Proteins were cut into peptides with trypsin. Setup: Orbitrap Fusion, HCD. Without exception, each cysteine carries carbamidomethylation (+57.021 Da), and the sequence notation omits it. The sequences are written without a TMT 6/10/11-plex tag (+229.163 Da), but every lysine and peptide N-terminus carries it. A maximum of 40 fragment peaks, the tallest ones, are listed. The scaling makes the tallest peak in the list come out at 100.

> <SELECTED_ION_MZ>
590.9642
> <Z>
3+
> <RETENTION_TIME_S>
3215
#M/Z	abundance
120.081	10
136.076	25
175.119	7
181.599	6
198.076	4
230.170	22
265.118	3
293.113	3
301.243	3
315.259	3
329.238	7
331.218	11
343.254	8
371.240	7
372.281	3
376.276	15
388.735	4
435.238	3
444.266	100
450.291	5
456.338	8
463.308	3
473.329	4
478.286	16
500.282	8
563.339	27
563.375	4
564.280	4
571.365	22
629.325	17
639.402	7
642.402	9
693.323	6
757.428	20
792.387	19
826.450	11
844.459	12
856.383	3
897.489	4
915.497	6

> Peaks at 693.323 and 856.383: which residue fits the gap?
The peaks are 163.060 apart, matching tyrosine (Y) with residue mass 163.063.

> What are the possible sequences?
* LLDADSAYEELM[+15.9949]R [confident]

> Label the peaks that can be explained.
Imm-Y 136.076, b3 571.365, tag ion 230.170, b5 757.428, y6-CH4SO 792.387, y5-CH4SO 629.325, b6 844.459, b6-H2O 826.450, b4 642.402, y4-CH4SO 500.282, b2 456.338, b1 343.254, y1 175.119, y3-CH4SO 371.240, b7 915.497, y5 693.323, y4 564.280, b7-H2O 897.489, y6 856.383, a1 315.259, y3 435.238